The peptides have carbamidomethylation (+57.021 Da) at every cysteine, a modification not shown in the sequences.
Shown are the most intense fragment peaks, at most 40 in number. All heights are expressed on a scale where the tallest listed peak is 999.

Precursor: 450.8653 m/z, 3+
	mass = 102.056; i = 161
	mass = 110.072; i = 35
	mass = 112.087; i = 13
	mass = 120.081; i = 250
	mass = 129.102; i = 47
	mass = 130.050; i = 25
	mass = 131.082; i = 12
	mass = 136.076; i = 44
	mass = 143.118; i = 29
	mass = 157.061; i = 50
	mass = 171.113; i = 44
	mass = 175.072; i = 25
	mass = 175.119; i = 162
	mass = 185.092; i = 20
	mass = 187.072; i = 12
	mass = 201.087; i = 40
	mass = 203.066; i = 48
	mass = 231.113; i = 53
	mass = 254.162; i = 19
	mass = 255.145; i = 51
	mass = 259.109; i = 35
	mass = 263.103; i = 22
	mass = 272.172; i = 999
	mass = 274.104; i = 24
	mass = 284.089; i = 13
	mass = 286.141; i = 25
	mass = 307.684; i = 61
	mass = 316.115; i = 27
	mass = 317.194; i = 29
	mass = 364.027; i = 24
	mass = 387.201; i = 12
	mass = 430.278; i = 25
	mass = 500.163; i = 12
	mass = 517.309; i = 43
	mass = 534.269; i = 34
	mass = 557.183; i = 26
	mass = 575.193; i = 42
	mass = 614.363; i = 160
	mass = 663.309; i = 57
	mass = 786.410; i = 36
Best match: SDAEDGLEFDPR - 0.99
Precursor mass error: +0.4 ppm
Cleavages seen: 8 of 11
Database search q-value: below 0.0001
Taxon: Paracoccus denitrificans
Precursor neutral mass: 1349.574 Da
Residues whose order the peaks leave open: S1-D2, E4-G6
Peaks accounted for:
	mass = 102.056; i = 161; id = Imm-E
	mass = 110.072; i = 35; id = unassigned
	mass = 112.087; i = 13; id = Imm-R-NH3
	mass = 120.081; i = 250; id = Imm-F
	mass = 129.102; i = 47; id = unassigned
	mass = 130.050; i = 25; id = unassigned
	mass = 131.082; i = 12; id = unassigned
	mass = 136.076; i = 44; id = unassigned
	mass = 143.118; i = 29; id = internal GL-CO
	mass = 157.061; i = 50; id = unassigned
	mass = 171.113; i = 44; id = internal GL
	mass = 175.072; i = 25; id = a2
	mass = 175.119; i = 162; id = y1
	mass = 185.092; i = 20; id = unassigned
	mass = 187.072; i = 12; id = internal DA
	mass = 201.087; i = 40; id = internal AE
	mass = 203.066; i = 48; id = b2
	mass = 231.113; i = 53; id = unassigned
	mass = 254.162; i = 19; id = y2-H2O
	mass = 255.145; i = 51; id = y2-NH3
	mass = 259.109; i = 35; id = unassigned
	mass = 263.103; i = 22; id = internal FD
	mass = 272.172; i = 999; id = y2
	mass = 274.104; i = 24; id = b3
	mass = 284.089; i = 13; id = unassigned
	mass = 286.141; i = 25; id = internal DGL
	mass = 307.684; i = 61; id = unassigned
	mass = 316.115; i = 27; id = internal DAE
	mass = 317.194; i = 29; id = unassigned
	mass = 364.027; i = 24; id = unassigned
	mass = 387.201; i = 12; id = y3
	mass = 430.278; i = 25; id = unassigned
	mass = 500.163; i = 12; id = b5-H2O
	mass = 517.309; i = 43; id = unassigned
	mass = 534.269; i = 34; id = y4
	mass = 557.183; i = 26; id = b6-H2O
	mass = 575.193; i = 42; id = b6
	mass = 614.363; i = 160; id = unassigned
	mass = 663.309; i = 57; id = y5
	mass = 786.410; i = 36; id = unassigned

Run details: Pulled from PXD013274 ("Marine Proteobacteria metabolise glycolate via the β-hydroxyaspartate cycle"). This one is from Paracoccus denitrificans PD1222. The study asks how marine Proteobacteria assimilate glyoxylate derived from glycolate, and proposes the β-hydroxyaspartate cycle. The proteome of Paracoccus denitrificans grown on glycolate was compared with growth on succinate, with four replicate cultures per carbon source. Recorded for this sample: strain: PD1222; material: cells; time: mid-exponential phase; extract: SDS lysate, tryptic peptides (SP3). Enzymatic digestion was performed using trypsin. The spectra were recorded on Q Exactive.